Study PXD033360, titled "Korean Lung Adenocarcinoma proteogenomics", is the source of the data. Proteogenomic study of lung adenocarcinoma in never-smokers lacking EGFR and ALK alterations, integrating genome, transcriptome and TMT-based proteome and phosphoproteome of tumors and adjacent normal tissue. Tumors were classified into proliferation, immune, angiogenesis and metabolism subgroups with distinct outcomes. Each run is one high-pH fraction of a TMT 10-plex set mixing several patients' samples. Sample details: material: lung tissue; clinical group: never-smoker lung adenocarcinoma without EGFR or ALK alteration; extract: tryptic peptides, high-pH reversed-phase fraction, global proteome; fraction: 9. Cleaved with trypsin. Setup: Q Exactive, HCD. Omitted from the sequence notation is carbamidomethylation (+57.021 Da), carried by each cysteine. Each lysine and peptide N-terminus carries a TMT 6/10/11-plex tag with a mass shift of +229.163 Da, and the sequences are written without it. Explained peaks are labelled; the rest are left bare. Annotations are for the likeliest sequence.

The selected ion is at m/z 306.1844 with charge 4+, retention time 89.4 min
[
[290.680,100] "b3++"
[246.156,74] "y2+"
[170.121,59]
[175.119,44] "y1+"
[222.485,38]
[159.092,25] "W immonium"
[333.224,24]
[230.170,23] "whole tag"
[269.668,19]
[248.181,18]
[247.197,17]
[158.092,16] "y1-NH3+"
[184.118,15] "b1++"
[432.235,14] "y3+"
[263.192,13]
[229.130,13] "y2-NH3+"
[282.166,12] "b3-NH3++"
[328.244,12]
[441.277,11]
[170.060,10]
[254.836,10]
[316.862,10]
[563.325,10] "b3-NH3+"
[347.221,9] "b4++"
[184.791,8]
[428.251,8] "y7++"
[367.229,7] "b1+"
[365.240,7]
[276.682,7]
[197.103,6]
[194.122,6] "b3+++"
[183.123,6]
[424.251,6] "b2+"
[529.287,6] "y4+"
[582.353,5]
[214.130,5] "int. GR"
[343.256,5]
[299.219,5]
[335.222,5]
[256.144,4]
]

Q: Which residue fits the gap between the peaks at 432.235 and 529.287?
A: The gap amounts to 97.052; the matching residue is proline (P) at residue mass 97.053.

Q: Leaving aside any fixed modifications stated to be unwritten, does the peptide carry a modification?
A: No modifications to list.

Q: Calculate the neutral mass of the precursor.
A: 1220.708 Da, where the mass equals 4 times (m/z − 1.00728).

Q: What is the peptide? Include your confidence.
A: HGRLPWAR
Est. probability: 99%

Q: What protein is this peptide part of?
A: Glutathione hydrolase 1 proenzyme (GGT1, P19440), residues 148 to 155 (other genes whose proteins hold it: 2).

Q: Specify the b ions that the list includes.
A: b1, b2, b3 and b4.

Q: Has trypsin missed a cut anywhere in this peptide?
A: No cut occurred after R3, so the count is 1.

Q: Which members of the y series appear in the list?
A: y1, y2, y3, y4 and y7.